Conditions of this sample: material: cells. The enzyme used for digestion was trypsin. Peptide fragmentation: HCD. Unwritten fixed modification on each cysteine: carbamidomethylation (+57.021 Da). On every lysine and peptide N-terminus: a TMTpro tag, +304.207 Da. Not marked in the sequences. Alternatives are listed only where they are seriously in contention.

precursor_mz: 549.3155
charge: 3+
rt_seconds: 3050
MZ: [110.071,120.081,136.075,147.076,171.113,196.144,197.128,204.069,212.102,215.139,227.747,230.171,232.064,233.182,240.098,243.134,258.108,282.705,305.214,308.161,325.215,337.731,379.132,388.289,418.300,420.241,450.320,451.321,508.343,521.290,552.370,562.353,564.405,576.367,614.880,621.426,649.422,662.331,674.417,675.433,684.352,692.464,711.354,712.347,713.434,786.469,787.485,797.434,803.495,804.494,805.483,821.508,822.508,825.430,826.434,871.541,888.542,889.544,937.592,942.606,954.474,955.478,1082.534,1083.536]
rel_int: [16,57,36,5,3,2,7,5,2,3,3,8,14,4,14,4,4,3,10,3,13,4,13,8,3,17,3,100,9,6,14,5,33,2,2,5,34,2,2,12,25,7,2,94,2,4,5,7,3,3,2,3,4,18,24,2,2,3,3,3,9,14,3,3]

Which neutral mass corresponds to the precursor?
Computed: 1644.925 Da. Method: (m/z − 1.00728) × 3.

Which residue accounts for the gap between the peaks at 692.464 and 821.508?
Peak-to-peak difference 129.044; matches glutamate (E), residue mass 129.043.

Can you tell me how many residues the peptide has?
8 residues.

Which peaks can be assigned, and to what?
136.075 = Y immonium; 215.139 = internal-IE-CO; 240.098 = internal-EQ-H2O; 243.134 = internal-IE; 258.108 = internal-EQ; 282.705 = y2++; 305.214 = tag ion; 420.241 = b1; 451.321 = y1; 521.290 = a2; 564.405 = y2; 675.433 = y3-NH3; 684.352 = a3; 692.464 = y3; 712.347 = b3; 797.434 = a4; 803.495 = y4-H2O; 804.494 = y4-H2O isotope; 821.508 = y4; 825.430 = b4; 954.474 = b5; 1082.534 = b6; 1083.536 = b6 isotope

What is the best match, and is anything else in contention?
DEYIEQLK
Probability correct: 0.99
Alternative assignments: none

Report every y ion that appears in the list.
y1, y2, y3 and y4.